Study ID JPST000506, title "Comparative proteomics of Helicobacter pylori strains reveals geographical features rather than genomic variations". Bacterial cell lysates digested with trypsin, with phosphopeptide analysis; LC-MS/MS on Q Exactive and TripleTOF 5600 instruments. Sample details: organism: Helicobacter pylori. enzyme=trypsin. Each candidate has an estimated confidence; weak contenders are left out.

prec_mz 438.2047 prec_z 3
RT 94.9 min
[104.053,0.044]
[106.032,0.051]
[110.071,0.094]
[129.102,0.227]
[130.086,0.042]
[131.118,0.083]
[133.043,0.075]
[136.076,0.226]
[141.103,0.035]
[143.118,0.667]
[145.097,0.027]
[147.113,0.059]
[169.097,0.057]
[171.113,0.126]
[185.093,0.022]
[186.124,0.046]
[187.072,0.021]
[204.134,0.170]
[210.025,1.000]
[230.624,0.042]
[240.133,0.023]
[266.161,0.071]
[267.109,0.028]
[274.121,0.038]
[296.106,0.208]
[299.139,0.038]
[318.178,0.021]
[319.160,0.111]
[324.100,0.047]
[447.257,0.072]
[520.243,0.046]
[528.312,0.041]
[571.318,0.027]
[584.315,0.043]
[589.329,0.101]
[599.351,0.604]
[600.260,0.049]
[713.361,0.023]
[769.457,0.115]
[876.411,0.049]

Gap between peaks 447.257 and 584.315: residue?
With a residue mass of 137.059, histidine (H) matches the gap of 137.058.

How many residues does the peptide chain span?
10 amino acid residues.

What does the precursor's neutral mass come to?
It comes to 1311.592 Da, via (m/z − 1.00728) × 3.

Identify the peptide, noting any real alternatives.
IC(+57.02)YYEHKDGK (0.99)

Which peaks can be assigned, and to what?
129.102,y1-H2O+
136.076,imm. Y
204.134,y2+
319.160,y3+
110.071,imm. H
133.043,imm. C(cam)
447.257,y4+
147.113,y1+
600.260,b4+
876.411,y7+
520.243,y8++
186.124,y2-H2O+
584.315,y5+
130.086,y1-NH3+
274.121,b2+
713.361,y6+

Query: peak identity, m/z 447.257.
Peak at m/z 447.257, assigned y4+: the last 4 residues (KDGK), charge 1+.